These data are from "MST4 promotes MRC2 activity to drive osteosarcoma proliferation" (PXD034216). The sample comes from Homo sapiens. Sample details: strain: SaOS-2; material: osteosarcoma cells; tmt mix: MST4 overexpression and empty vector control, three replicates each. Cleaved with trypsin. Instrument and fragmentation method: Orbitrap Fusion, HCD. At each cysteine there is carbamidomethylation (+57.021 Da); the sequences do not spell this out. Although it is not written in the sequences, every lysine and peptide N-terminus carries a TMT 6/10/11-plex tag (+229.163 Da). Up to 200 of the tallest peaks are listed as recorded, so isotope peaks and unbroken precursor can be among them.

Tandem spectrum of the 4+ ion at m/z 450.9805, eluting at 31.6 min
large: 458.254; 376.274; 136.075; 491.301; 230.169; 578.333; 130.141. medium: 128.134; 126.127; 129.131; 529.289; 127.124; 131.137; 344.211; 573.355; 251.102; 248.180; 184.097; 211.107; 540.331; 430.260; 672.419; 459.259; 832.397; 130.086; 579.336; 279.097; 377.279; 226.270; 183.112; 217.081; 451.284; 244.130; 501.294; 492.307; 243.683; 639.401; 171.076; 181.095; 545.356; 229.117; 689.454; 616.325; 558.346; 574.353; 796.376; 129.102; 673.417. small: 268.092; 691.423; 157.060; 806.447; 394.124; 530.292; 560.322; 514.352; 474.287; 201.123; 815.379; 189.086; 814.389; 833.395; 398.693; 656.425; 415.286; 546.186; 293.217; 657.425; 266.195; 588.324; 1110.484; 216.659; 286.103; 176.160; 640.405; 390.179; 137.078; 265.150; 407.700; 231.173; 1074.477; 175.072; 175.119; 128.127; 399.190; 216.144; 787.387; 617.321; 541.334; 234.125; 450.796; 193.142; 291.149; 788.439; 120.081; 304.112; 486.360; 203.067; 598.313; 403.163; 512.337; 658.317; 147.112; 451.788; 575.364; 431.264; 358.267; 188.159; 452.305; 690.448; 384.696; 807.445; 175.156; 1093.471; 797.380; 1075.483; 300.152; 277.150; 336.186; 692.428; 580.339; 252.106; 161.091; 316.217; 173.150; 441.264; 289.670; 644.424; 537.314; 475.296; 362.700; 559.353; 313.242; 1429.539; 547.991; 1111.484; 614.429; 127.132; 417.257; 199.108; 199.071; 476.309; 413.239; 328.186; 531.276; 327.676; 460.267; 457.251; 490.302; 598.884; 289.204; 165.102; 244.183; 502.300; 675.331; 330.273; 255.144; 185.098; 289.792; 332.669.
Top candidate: NNASTDYDLSDK, almost certain
Formula: C70[13C]8H123N17[15N]2O29
Mass error: -0.8 ppm
Share of listed intensity explained: 65%
Protein's organism: Homo sapiens
Residues whose order the peaks leave open: T5-D6
Fragment annotation:
y1 376.274
y2 491.301
y3 578.333
y3^2 289.670
y4 691.423
y5 806.447
b1 344.211
b2 458.254
b3 529.289
b4 616.325
b6 832.397
b8 1110.484
y3-H2O 560.322
y5-H2O 788.439
b4-H2O 598.313
b6-H2O 814.389
b6-NH3 815.379
b8-NH3 1093.471
a1 316.217
a2 430.260
a3 501.294
a4 588.324
int. ST-CO 161.091
int. ST-H2O 171.076
int. SD-CO 175.072
int. LS-H2O 183.112
int. ST 189.086
int. TD-H2O 199.071
int. LS 201.123
int. SD 203.067
int. TD 217.081
int. DL 229.117
int. DY-CO 251.102
int. DY 279.097
int. STD-H2O 286.103
int. STD 304.112
int. DYD 394.124
immonium Y 136.075
tag ion 230.169
reporter ion 126.127
reporter ion 127.124
reporter ion 127.132
reporter ion 128.127
reporter ion 128.134
reporter ion 129.131
reporter ion 130.141
reporter ion 131.137
immonium Y+i 137.078
tag ion+i 231.173
int. DY-CO+i 252.106
y1+i 377.279
a2+i 431.264
b2+i 459.259
b2+2i 460.267
y2+i 492.307
a3+i 502.300
b3+i 530.292
y3+i 579.336
y3+2i 580.339
y4+i 692.428
y5+i 807.445
b6+i 833.395
b8+i 1111.484